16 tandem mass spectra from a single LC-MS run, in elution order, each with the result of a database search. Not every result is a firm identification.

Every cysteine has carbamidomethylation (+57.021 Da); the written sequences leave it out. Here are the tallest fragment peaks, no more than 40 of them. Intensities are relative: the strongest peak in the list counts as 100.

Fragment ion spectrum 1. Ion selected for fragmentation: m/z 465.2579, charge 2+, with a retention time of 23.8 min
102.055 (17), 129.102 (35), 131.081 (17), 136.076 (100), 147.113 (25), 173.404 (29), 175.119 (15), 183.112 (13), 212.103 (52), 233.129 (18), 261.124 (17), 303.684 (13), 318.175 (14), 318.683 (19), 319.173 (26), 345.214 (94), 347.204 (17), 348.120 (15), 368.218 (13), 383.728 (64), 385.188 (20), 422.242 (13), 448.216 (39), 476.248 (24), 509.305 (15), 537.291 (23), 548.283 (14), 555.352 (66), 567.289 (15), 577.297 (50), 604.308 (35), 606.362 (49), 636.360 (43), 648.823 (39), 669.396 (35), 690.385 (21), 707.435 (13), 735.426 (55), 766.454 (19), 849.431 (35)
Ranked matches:
1. YPNPIPTK, highly likely, 85%
Peak labels: 147.113 [y1 +K]; 345.214 [y3 +PT]; 555.352 [y5 +PI]; 669.396 [y6 +N]; 766.454 [y7 +P]; 383.728 [y7^2]; 261.124 [b2 +YP]; 129.102 [y1-H2O]; 567.289 [b5-H2O]; 233.129 [a2]; 422.242 [internal-PNPI]; 136.076 [imm Y]
Likely co-fragmented peptide: RHGSVVVYDSALTETAR/4 at m/z 465.99, with 175.119 [y1]; 347.204 [y3]; 476.248 [y4]; 537.291 [b5]; 577.297 [y5]; 636.360 [b6]; 690.385 [y6]; 735.426 [b7]

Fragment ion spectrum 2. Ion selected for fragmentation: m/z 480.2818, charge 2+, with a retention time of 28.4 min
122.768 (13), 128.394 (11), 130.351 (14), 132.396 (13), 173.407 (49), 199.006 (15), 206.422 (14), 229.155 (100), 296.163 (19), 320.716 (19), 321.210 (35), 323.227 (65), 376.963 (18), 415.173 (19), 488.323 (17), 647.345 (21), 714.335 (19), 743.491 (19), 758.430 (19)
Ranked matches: unassigned

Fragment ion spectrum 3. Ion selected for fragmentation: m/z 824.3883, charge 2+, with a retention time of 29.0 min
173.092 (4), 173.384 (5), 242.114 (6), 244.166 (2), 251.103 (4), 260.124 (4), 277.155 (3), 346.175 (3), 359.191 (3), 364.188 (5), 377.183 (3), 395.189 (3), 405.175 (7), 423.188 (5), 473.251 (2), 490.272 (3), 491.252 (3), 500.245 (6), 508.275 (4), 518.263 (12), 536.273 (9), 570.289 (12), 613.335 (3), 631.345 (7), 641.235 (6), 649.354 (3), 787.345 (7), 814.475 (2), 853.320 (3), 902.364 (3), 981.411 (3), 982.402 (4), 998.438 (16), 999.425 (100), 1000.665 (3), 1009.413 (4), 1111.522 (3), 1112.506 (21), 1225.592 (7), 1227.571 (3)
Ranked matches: no reliable match
Seems to contain ions of: TASYLLPDGCPNPNK/2 at m/z 823.90, with 173.092 [b2]; 260.124 [b3]; 423.188 [b4]; 536.273 [b5]; 649.354 [b6]; 998.438 [y9]; 1111.522 [y10]

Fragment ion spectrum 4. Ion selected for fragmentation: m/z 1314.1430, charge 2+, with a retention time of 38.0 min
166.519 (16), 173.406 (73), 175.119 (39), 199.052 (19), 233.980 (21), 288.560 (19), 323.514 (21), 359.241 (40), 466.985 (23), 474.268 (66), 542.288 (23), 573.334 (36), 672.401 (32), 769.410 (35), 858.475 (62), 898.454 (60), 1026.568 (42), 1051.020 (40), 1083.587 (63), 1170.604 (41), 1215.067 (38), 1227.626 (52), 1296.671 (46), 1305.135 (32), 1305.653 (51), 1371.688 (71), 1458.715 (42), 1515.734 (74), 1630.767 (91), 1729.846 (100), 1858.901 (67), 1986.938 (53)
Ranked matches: no reliable match

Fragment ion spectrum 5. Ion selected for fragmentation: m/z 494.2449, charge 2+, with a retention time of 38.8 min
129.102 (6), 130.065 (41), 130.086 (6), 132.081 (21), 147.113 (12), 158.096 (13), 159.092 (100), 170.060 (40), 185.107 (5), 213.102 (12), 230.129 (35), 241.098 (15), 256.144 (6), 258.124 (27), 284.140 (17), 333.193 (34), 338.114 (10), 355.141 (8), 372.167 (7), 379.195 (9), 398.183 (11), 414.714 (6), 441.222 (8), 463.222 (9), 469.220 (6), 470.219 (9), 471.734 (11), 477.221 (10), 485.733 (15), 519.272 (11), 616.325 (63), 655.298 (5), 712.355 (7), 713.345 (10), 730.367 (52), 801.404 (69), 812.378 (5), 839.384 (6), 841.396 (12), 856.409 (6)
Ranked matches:
1. WANPWWK, almost certain, 98%
Peak labels: 147.113 [y1 +K]; 333.193 [y2 +W]; 519.272 [y3 +W]; 616.325 [y4 +P]; 730.367 [y5 +N]; 801.404 [y6 +A]; 258.124 [b2 +WA]; 372.167 [b3 +N]; 469.220 [b4 +P]; 655.298 [b5 +W]; 129.102 [y1-H2O]; 130.086 [y1-NH3]; 713.345 [y5-NH3]; 355.141 [b3-NH3]; 230.129 [a2]; 441.222 [a4]; 485.733 [parent-NH3^2]; 256.144 [internal-PW-CO]; 284.140 [internal-PW]; 398.183 [internal-NPW]; 470.219 [internal-PWW]; 159.092 [imm W]

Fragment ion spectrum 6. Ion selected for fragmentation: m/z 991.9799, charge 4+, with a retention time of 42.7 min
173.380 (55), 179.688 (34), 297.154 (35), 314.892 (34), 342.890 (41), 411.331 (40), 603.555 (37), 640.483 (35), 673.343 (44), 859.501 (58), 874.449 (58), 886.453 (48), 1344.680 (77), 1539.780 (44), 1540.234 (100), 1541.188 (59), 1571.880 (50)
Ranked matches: not identified

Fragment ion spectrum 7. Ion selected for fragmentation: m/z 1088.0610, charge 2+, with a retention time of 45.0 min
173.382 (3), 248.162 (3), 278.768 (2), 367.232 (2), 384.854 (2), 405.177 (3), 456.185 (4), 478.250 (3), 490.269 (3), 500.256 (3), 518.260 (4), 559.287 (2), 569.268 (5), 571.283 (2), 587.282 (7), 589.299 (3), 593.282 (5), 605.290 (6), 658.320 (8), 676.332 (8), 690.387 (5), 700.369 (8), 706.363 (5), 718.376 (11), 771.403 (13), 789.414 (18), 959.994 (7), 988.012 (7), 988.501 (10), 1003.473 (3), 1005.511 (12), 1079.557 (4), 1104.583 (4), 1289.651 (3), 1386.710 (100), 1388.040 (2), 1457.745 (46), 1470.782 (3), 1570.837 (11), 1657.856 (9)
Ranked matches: no peptide assigned

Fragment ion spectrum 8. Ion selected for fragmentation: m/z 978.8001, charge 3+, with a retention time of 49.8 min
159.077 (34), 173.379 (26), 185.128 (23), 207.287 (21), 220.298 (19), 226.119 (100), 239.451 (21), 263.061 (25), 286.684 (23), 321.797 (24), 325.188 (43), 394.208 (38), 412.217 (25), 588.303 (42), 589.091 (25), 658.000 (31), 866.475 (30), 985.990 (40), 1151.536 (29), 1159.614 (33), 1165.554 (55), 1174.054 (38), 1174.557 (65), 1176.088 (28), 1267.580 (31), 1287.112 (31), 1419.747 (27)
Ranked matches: no reliable match

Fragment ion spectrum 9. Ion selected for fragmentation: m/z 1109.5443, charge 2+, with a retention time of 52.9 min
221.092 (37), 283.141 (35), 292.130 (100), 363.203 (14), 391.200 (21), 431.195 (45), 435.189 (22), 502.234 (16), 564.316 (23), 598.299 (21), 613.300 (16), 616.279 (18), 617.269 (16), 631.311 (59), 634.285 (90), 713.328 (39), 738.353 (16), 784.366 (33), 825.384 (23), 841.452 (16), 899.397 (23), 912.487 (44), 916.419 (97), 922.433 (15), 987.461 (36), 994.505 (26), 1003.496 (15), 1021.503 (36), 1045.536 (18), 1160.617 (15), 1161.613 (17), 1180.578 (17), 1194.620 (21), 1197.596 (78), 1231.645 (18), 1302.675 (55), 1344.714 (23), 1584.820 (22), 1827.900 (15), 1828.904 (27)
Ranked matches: no peptide assigned

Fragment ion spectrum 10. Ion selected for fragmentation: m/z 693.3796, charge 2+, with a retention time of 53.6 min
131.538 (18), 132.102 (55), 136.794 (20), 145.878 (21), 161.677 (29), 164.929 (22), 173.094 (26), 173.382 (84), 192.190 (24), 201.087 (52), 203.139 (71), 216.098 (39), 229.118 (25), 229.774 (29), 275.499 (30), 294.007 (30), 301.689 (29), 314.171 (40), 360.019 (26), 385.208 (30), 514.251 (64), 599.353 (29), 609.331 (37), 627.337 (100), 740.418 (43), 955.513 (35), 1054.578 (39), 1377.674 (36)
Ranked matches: no confident match

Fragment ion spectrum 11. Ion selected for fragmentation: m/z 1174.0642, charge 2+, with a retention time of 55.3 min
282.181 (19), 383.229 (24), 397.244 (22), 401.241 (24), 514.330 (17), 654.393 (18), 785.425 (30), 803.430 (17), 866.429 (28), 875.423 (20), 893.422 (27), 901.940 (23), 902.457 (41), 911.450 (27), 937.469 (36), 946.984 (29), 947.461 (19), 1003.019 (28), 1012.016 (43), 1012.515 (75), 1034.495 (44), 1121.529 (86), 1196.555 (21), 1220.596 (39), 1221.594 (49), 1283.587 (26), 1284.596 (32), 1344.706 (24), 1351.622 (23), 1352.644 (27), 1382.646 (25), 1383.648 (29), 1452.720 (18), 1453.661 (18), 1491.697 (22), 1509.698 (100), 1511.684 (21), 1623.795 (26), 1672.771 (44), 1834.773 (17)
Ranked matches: unassigned

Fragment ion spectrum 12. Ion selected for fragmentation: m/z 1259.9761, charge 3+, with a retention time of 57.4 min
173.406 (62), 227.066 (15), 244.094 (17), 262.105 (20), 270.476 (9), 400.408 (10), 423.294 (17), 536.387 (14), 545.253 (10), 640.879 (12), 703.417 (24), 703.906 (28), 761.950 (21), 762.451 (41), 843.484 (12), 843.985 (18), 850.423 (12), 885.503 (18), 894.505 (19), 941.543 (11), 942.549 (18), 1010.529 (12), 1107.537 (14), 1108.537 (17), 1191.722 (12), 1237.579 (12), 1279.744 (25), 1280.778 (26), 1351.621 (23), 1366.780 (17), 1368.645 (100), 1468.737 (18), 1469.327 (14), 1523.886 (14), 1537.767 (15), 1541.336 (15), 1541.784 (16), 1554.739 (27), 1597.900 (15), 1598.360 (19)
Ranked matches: none found

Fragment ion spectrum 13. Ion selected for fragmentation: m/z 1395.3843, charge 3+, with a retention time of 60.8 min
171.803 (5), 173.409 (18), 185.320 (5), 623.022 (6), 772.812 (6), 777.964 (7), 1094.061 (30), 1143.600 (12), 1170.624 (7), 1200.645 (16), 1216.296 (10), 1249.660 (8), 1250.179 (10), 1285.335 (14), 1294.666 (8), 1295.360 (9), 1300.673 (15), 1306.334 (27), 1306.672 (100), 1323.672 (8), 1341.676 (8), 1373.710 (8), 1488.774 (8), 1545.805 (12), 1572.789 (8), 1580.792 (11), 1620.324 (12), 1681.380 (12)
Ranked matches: none found

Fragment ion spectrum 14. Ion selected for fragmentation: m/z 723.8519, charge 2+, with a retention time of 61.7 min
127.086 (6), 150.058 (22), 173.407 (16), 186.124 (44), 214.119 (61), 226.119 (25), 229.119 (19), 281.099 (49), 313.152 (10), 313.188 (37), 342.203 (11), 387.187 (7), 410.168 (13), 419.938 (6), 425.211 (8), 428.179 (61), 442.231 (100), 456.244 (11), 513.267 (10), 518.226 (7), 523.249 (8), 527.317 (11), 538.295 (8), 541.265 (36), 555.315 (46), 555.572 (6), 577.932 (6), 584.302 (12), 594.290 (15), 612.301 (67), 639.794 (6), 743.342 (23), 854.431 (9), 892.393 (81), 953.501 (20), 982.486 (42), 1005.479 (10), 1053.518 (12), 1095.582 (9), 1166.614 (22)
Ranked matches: unidentified

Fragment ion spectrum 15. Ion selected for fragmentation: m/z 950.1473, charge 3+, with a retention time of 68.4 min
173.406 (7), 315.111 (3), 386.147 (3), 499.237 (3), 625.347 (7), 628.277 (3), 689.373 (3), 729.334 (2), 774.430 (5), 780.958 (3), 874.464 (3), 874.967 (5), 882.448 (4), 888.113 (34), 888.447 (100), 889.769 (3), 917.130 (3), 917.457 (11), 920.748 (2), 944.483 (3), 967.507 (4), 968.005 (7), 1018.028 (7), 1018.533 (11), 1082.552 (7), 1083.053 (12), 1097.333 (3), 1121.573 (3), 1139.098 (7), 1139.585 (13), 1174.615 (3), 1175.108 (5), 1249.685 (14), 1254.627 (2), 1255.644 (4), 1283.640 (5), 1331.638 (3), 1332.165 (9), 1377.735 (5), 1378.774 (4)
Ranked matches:
1. VSPGCALETWAEGLGAPSHALEEVVLR, highly likely, 90%
Peak labels: 1249.685 [y11]; 625.347 [y11^2]; 1377.735 [y13 +GA]; 689.373 [y13^2]; 774.430 [y15^2 +GL]; 874.464 [y17^2 +AE]; 967.507 [y18^2 +W]; 1018.028 [y19^2 +T]; 1082.552 [y20^2 +E]; 1139.098 [y21^2 +L]; 1174.615 [y22^2 +A]; 1254.627 [y23^2 +C]; 888.113 [y25^3 +PG]; 315.111 [internal-PGC]; 386.147 [internal-PGCA]; 628.277 [internal-PGCALE]; 874.967 [y17^2 M+1]; 888.447 [y25^3 M+1]; 968.005 [y18^2 M+1]; 1018.533 [y19^2 M+1]; 1083.053 [y20^2 M+1]; 1175.108 [y22^2 M+1]

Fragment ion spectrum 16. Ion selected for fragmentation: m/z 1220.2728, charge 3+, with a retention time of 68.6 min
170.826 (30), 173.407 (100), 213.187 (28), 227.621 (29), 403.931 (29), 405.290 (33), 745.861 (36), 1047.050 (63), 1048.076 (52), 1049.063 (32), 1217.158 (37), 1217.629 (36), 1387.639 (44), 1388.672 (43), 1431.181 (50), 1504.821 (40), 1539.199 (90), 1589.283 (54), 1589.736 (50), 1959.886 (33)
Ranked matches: no confident match

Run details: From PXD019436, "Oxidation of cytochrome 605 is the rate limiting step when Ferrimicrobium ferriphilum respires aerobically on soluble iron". The biological material was derived from Ferrimicrobium acidiphilum DSM 19497. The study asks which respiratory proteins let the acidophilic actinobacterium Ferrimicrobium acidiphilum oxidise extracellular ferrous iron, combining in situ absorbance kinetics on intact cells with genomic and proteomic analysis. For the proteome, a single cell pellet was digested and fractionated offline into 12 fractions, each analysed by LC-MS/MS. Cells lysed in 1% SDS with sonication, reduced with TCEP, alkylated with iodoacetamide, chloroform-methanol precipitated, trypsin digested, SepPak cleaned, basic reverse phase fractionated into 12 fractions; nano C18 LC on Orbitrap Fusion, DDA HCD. Conditions of this sample: strain: DSM 19497; material: cells. Digestion protease: trypsin. The mass spectrometer used was Orbitrap Fusion, with HCD as the fragmentation method.